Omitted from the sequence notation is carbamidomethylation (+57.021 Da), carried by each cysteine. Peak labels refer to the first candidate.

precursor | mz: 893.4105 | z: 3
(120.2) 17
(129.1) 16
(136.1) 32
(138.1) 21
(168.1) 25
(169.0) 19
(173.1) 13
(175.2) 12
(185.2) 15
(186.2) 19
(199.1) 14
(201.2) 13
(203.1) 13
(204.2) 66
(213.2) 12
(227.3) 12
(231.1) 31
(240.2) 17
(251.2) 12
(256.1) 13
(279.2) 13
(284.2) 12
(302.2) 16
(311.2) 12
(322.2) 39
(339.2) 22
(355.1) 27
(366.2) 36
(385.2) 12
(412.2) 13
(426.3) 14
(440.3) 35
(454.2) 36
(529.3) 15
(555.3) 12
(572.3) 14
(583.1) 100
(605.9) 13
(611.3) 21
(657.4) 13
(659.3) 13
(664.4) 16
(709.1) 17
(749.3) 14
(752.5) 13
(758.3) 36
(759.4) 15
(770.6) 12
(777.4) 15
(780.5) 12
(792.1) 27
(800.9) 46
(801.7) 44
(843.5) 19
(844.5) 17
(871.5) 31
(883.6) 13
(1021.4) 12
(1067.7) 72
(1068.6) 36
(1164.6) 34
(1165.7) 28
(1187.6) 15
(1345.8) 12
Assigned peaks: y1 +R = 175.2; y2 +F = 322.2; y5 +SSD = 611.3; y7 +LF = 871.5; y9 +PV = 1067.7; y10 +P = 1164.6; y10²⁺ = 583.1; b5 = 572.3; b6 +S = 659.3; b8 +PS = 843.5; y14-H2O²⁺ = 752.5; b4-NH3 = 426.3; b5-NH3 = 555.3; b12-H3PO4 = 1187.6; b14-H3PO4²⁺ = 709.1; y6 or b14²⁺ = 758.3; F immonium = 120.2; y9 M+1 = 1068.6; y10 M+1 = 1165.7
Putative peptide: KNVTESPSFS(ph)AGDNPPVLFSSDFR
Estimated probability: 60%
Lower-ranked matches: KNVTESPS(ph)FSAGDNPPVLFSSDFR [25%]; KNVTES(ph)PSFSAGDNPPVLFSSDFR [10%]
Source protein: Myelin-associated glycoprotein (MAG, P20916)
Species: Homo sapiens
Precursor neutral mass: 2677.210 Da

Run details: Derived from Homo sapiens. Conditions of this sample: material: fresh frozen brain tissue; clinical group: normal brain. Recorded on Orbitrap Fusion Lumos. Fragment masses are of low resolution, good to about 0.5 m/z.